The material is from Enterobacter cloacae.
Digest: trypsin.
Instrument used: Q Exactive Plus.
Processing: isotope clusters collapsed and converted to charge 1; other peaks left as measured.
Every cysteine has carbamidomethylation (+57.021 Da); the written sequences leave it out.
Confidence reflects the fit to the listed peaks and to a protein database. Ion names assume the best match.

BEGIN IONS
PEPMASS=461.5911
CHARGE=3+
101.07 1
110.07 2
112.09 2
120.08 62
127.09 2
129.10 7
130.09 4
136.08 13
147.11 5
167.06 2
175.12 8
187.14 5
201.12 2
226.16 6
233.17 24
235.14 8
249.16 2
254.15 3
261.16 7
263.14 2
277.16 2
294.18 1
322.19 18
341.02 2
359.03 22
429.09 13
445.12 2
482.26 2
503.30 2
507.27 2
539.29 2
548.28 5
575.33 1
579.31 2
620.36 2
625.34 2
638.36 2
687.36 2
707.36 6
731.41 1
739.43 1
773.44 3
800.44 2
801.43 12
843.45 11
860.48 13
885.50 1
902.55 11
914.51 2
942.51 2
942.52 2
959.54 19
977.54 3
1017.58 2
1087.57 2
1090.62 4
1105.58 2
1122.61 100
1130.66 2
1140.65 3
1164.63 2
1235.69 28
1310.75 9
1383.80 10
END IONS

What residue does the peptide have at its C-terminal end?
That is arginine (R).

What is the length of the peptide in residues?
11 amino acid residues.

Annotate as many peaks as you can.
imm. R-NH3 112.09
imm. F 120.08
imm. Y 136.08
y1 175.12
a2 233.17
int(YV-CO) 235.14
int(LY-CO) 249.16
b2 261.16
int(YV) 263.14
int(LY) 277.16
y2 322.19
y4 548.28
y5-NH3 687.36
y7-NH3 843.45
y7 860.48
y8-NH3 942.51
y8 959.54
y9-NH3 1105.58
y9 1122.61
y10 1235.69

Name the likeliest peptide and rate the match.
FLYVGVRPEFR
Estimated confidence: very strong, 99%

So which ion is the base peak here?
m/z 1122.61 corresponds to y9, i.e. the last 9 residues (YVGVRPEFR), charge 1+.